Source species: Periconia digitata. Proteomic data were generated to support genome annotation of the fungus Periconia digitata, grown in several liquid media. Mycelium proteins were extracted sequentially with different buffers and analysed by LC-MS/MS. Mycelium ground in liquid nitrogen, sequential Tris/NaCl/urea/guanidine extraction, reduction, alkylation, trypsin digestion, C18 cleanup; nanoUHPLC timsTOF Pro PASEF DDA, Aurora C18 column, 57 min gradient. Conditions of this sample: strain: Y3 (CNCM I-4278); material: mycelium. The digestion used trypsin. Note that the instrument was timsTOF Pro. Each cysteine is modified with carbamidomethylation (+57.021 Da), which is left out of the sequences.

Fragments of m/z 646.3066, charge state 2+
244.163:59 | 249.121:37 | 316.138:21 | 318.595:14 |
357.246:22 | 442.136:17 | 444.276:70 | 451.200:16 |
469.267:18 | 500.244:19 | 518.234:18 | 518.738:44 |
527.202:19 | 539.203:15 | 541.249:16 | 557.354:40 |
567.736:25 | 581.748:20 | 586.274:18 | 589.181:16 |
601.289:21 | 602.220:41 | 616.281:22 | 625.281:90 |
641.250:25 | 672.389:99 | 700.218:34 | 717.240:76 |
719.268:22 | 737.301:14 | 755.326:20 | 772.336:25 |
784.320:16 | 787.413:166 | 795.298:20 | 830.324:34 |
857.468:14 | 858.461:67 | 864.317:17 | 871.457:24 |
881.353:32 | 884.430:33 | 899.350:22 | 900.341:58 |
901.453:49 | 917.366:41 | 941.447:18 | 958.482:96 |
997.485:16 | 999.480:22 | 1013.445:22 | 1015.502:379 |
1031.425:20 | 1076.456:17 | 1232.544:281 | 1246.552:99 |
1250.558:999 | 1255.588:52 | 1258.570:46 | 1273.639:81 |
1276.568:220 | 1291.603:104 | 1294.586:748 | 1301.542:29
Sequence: EFGGNDDLSLPK
How sure: 99%
Other contenders: -
Chemical formula: C56H86N14O21 | Mass error: -8.2 ppm | Share of listed intensity explained: 29% | Cleavages seen: 9 of 11 | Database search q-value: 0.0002 | Stretches of unproven order: E1-F2, P11-K12
Peaks accounted for:
- y2, 244.16
- y3, 357.25
- y4, 444.28
- y5, 557.35
- y6, 672.39
- y7, 787.41
- y8, 901.45
- y9, 958.48
- y10, 1015.50
- y8-NH3, 884.43
- y9-NH3, 941.45
- y10-H2O, 997.49
- b6-H2O, 602.22
- b7-H2O, 717.24
- b8-H2O, 830.32
- b9-H2O, 917.37
- b10-NH3, 1031.43
- a2, 249.12
- p, 1291.60